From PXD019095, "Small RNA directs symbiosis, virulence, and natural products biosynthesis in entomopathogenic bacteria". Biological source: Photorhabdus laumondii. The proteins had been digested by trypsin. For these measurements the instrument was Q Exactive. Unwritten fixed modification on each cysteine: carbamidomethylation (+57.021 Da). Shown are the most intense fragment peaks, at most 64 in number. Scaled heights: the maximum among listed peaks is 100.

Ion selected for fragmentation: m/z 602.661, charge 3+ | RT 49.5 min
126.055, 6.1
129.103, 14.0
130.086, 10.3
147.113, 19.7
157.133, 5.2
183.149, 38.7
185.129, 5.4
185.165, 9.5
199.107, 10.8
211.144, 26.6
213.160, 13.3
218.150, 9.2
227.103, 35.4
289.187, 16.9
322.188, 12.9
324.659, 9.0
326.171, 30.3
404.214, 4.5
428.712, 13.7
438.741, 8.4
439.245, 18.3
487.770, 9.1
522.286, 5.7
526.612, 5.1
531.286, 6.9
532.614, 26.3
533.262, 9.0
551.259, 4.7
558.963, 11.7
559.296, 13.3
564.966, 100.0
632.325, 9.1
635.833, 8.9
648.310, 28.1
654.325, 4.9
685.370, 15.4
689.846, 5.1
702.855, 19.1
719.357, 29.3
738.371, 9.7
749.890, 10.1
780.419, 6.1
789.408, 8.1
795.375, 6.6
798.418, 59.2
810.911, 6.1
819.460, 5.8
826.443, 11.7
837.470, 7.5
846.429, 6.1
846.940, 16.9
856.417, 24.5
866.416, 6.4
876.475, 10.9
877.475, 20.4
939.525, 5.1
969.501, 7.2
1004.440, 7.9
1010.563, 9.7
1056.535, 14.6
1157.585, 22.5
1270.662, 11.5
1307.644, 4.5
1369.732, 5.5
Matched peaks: 129.10 [y1-H2O], 130.09 [y1-NH3], 147.11 [y1], 183.15 [a2], 185.17 [internal VL-CO], 199.11 [internal PE-CO], 211.14 [b2], 213.16 [internal VL], 218.15 [y2], 227.10 [internal PE], 289.19 [y3], 326.17 [internal PEV], 404.21 [y4], 428.71 [y8^2+], 532.61 [y15^3+], 533.26 [y5], 564.97 [y16^3+], 632.33 [y6], 635.83 [y12^2+], 685.37 [y13^2+], 719.36 [y7], 749.89 [y14^2+], 789.41 [y15-H2O^2+], 798.42 [y15^2+], 819.46 [b8-H2O], 837.47 [b8], 846.94 [y16^2+], 856.42 [y8], 969.50 [y9], 1056.54 [y10], 1157.59 [y11], 1270.66 [y12], 1369.73 [y13]
First choice: IPPEVLTSLHSVEDAAK
Confidence: 0.99
Explained intensity: 69%
Bond coverage: 16 of 16
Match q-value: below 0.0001
Neutral mass: 1804.961 Da